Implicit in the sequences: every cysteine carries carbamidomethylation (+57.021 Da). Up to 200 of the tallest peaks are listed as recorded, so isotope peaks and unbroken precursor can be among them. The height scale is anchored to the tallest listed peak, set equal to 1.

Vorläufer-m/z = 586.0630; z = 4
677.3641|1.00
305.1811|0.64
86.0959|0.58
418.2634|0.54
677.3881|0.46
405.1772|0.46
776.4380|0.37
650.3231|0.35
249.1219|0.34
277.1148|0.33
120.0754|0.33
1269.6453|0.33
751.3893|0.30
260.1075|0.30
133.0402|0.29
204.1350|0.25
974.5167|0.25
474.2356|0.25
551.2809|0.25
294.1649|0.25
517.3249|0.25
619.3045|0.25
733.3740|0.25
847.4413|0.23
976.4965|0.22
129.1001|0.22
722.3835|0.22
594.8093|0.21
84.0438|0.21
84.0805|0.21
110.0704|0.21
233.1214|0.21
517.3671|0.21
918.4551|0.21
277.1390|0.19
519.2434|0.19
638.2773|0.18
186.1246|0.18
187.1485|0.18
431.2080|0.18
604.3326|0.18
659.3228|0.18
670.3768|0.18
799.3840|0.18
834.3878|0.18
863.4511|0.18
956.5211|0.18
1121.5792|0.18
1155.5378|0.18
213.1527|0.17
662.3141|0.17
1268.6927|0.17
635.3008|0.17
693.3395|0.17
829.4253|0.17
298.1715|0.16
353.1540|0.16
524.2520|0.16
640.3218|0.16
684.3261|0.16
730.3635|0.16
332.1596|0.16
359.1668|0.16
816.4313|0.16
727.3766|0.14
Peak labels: y2 204.1350, y3 305.1811, y4 418.2634, y5 517.3249, y6 677.3641, y7 776.4380, b2 277.1148, b3 405.1772, b5 619.3045, b10 1155.5378, y1-H2O 129.1001, y2-H2O 186.1246, b7-H2O 829.4253, a2 249.1219, internal CVIT 474.2356, imm(E-H2O) 84.0438, imm(K-NH3) 84.0805, imm(L/I) 86.0959, imm(H) 110.0704
Candidate: FEQLTLDGHNLPSLVCVITGK
Estimated probability: 0.99
Close rivals: none
Modifications: only the fixed ones; Elemental formula: C104H169N27O32S; Mass error: +3.5 ppm; Bonds covered: 10 of 20; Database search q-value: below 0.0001; Protein: Chitobiosyldiphosphodolichol beta-mannosyltransferase (ALG1, Q9BT22); Protein positions: 302-322; Observed mass: 2340.223 Da; Order not shown by the fragments: F1-E2, L4-T5, L6-N10, L11-L14, G20-K21

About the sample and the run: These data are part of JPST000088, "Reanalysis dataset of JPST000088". Species: Homo sapiens. enzyme=trypsin. The instrument in this experiment was TripleTOF 5600.